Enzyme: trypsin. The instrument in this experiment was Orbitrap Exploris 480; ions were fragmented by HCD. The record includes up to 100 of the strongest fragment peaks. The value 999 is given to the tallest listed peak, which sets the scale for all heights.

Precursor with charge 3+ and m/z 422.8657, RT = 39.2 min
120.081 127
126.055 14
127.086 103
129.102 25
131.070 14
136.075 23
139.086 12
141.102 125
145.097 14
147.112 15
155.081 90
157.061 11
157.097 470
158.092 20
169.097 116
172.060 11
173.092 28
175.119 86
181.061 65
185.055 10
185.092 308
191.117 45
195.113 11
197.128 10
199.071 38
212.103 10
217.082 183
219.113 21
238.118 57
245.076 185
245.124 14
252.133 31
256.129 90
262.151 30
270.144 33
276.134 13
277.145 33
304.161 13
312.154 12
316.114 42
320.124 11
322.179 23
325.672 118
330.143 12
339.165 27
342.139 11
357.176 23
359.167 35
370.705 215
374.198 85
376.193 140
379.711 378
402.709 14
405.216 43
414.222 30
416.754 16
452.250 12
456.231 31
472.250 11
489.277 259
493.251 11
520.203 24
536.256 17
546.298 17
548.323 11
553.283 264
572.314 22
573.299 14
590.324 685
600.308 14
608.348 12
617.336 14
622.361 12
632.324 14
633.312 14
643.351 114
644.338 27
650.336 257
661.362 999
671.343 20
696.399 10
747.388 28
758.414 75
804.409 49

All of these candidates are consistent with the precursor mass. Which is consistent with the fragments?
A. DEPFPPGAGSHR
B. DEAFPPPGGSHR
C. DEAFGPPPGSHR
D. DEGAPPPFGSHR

C; DEAFGPPPGSHR. Matched b and y ions by option: 3 for A, 6 for B, 13 for C and 3 for D.

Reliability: near certain, 98%
Annotated peaks:
* 175.119 = y1
* 456.231 = y4
* 553.283 = y5
* 277.145 = y5^2
* 650.336 = y6
* 325.672 = y6^2
* 747.388 = y7
* 374.198 = y7^2
* 804.409 = y8
* 402.709 = y8^2
* 245.076 = b2
* 316.114 = b3
* 520.203 = b5
* 158.092 = y1-NH3
* 536.256 = y5-NH3
* 632.324 = y6-H2O
* 633.312 = y6-NH3
* 217.082 = a2
* 252.133 = internal GPP
* 276.134 = internal AFG
* 339.165 = internal PPGS
* 120.081 = Imm-F